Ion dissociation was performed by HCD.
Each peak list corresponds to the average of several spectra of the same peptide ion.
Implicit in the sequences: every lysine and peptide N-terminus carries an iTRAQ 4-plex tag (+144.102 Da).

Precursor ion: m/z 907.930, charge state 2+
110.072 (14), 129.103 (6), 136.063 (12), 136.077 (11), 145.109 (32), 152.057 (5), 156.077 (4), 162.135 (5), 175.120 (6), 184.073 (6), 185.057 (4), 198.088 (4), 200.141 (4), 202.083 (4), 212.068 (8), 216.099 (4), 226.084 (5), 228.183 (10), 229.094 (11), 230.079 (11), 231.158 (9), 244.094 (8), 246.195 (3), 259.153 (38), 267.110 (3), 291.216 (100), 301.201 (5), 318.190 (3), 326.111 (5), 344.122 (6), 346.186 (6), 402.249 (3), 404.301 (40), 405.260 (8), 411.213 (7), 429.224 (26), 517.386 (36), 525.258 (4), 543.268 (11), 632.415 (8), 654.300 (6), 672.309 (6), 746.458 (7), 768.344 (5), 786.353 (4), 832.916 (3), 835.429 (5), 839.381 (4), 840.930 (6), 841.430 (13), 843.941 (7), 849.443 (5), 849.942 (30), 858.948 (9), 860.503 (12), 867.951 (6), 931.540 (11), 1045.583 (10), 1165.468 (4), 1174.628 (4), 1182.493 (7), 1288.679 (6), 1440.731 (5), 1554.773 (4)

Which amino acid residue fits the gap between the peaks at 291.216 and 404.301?
The gap is 113.085, which matches leucine or isoleucine (L/I), residue mass 113.084.

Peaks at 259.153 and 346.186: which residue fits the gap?
Peak-to-peak difference 87.033; matches serine (S), residue mass 87.032.

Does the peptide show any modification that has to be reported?
Yes, it carries phosphorylation on T3.

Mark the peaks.
145.11  cleaved tag
202.08  internal-ND-CO
216.10  internal-NE-CO
226.08  internal-NE-H2O
229.09  internal-NN
230.08  internal-ND
231.16  a_1
244.09  internal-NE
259.15  b_1
291.22  y_1
318.19  a_2
344.12  internal-NND
346.19  b_2
404.30  y_2
429.22  b_3-H3PO4
517.39  y_3
543.27  b_4-H3PO4
632.42  y_4
672.31  b_5-H3PO4
746.46  y_5
786.35  b_6-H3PO4
858.95  precursor-H3PO4++
860.50  y_6
931.54  y_7
1045.58  y_8
1174.63  y_9
1288.68  y_10

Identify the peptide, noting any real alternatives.
NST[Phospho]NENANNDLLK 0.95